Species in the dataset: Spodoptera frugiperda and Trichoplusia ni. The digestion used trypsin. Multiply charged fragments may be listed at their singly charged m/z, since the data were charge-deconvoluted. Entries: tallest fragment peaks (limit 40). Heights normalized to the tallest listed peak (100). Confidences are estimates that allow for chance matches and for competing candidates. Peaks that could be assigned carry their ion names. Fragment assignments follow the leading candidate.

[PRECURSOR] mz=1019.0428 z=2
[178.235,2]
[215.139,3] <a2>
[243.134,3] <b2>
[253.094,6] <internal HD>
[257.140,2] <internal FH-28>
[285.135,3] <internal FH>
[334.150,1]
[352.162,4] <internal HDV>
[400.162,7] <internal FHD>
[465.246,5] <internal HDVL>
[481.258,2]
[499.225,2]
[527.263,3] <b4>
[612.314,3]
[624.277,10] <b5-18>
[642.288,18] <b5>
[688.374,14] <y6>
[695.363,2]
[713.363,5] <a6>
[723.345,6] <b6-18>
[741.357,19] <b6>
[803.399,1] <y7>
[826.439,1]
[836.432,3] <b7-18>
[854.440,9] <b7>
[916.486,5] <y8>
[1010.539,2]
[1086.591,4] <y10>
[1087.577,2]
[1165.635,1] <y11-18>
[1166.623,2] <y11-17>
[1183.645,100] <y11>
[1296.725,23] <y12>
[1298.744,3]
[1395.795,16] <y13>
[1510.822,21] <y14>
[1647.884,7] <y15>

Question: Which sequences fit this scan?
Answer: EIFHDVLPGIIDNLQASR (prob. 99%)

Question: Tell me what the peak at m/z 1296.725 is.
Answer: The annotation at m/z 1296.725 is y12, which stands for the last 12 residues (LPGIIDNLQASR), charge 1+.

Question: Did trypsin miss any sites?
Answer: It has none.